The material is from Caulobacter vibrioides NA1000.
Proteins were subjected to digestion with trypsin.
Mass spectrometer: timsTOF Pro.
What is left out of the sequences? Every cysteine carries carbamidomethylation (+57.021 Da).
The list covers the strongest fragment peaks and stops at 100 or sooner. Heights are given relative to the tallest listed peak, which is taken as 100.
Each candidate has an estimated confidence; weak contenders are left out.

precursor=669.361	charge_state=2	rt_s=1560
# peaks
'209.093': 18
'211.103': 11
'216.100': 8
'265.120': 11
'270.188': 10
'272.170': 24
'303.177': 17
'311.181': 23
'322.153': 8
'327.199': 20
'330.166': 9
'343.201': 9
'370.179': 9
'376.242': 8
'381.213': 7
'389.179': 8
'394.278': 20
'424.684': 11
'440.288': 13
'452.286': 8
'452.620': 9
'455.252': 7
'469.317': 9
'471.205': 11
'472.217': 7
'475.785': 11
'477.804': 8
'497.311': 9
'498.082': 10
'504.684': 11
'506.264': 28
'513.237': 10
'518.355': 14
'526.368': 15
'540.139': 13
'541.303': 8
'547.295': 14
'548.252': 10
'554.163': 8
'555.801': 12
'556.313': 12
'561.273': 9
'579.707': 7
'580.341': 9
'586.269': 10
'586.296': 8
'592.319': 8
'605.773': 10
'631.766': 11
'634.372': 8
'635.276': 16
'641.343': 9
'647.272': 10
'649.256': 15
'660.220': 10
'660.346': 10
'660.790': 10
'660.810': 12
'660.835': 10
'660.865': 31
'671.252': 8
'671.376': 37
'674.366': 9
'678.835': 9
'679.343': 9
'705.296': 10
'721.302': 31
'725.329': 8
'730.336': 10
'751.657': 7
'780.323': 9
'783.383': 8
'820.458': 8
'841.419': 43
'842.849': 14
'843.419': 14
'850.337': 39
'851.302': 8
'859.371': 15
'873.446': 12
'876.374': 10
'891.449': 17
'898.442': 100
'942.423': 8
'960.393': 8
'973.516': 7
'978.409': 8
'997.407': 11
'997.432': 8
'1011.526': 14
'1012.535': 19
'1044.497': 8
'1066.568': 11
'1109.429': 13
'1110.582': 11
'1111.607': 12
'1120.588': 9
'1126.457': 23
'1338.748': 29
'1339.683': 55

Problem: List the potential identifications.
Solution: QVVLGPGTPADQR (0.98)

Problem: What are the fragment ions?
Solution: 303.177 (y2) | 440.288 (b4) | 469.317 (a5) | 472.217 (y4-NH3) | 497.311 (b5) | 506.264 (y10++) | 555.801 (y11++) | 586.296 (y5) | 841.419 (y8) | 898.442 (y9) | 1011.526 (y10) | 1110.582 (y11)

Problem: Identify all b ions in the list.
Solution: b4 and b5.